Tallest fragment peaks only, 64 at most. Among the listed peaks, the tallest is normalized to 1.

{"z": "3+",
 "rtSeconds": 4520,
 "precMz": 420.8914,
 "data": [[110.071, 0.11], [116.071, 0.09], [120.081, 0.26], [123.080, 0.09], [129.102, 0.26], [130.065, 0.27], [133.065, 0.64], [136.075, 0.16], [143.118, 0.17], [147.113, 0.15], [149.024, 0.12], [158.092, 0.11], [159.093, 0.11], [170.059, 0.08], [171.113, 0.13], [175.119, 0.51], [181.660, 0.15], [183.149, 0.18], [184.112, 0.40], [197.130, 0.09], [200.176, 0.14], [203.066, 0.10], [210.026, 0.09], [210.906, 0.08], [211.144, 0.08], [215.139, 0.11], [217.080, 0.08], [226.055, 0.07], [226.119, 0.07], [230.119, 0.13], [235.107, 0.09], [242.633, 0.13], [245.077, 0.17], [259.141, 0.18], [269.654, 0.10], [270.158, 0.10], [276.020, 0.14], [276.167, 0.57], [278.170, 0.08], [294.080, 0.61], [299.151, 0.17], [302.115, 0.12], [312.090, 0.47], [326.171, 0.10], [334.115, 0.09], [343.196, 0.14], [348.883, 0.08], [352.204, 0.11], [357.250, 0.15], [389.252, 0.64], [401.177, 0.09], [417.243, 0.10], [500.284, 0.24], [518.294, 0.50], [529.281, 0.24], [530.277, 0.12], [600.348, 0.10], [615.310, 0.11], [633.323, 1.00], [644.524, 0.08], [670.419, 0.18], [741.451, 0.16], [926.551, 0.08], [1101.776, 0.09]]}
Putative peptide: KVDWVDEITR [0.99]
Modified residues: none
Molecular formula: C56H89N15O18
Theoretical neutral mass: 1259.6510 Da
Explained intensity: 38%
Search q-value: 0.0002
Organism: Mycobacterium tuberculosis
Measured neutral mass: 1259.652 Da
Annotation:
- y(1)-NH3, 158.092
- imm W, 159.093
- y(1), 175.119
- a(2), 200.176
- b(2)-NH3, 211.144
- y(2)-NH3, 259.141
- y(2), 276.167
- b(3)-NH3, 326.171
- b(3), 343.196
- y(3), 389.252
- y(4)-H2O, 500.284
- y(4), 518.294
- b(4), 529.281
- y(5)-H2O, 615.310
- y(5), 633.323

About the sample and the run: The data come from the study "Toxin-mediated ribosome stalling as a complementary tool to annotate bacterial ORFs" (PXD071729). The sample was sourced from Mycobacterium tuberculosis H37Rv. Proteins were cut into peptides with trypsin. Acquired on Orbitrap Eclipse.